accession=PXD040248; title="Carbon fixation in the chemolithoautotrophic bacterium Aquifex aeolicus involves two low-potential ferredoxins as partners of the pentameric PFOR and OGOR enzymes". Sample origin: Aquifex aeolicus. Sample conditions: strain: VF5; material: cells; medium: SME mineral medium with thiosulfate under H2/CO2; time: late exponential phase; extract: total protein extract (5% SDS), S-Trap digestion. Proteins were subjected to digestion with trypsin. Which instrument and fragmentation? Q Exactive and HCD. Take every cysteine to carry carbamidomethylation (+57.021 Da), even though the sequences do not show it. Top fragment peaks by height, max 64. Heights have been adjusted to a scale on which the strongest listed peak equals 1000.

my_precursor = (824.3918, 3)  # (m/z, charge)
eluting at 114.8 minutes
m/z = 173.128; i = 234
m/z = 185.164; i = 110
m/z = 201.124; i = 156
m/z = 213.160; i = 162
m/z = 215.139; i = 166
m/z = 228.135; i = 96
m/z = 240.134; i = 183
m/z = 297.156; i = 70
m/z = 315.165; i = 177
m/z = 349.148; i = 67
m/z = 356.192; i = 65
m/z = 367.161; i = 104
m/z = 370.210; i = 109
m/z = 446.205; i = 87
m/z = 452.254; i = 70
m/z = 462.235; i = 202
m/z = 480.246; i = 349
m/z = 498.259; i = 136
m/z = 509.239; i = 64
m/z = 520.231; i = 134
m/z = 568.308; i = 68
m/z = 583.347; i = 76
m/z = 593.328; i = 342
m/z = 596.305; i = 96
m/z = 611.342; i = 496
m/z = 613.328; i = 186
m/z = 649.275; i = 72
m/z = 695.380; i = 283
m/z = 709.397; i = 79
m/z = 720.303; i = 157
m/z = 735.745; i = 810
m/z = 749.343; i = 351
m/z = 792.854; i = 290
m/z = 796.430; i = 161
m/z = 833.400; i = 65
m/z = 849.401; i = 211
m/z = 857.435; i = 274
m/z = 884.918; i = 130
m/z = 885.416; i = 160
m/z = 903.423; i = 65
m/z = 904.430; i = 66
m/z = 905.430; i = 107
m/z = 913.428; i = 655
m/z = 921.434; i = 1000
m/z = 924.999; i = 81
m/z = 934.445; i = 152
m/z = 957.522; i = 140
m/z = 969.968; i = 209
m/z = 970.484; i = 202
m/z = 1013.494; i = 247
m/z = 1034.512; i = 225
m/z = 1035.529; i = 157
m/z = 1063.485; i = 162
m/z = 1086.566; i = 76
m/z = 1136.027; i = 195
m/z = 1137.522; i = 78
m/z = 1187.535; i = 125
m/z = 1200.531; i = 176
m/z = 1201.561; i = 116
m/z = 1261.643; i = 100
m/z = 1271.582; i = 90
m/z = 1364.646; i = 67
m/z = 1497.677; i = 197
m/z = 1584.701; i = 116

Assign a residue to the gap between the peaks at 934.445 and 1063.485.
Observed difference: 129.040. Matching residue: glutamate (E). Residue mass: 129.043.

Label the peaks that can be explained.
520.231 → y4
649.275 → y5 +E
720.303 → y6 +A
833.400 → y7 +I
934.445 → y8 +T
1063.485 → y9 +E
1200.531 → y10 +H
1271.582 → y11 +A
1497.677 → y13 +PE
749.343 → y13^2
1584.701 → y14 +S
792.854 → y14^2
849.401 → y15^2 +L
884.918 → y16^2 +A
913.428 → y17^2 +G
969.968 → y18^2 +L
1013.494 → y19^2 +S
1136.027 → y22^2 +GGM
201.124 → b2 +VT
315.165 → b4 +GG
446.205 → b5 +M
904.430 → y17-18^2
240.134 → b3-18
297.156 → b4-18
173.128 → a2
885.416 → y16^2 iso1

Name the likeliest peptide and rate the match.
VTGGMSLGALSPEAHETIAEACNR
Reliability: almost certain

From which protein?
Glutamate synthase [NADPH] large chain (gltB, O67512), residues 874 to 897.

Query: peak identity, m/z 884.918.
The peak at m/z 884.918 is y16^2: the last 16 residues (ALSPEAHETIAEACNR), charge 2+.

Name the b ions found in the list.
b2, b4 and b5.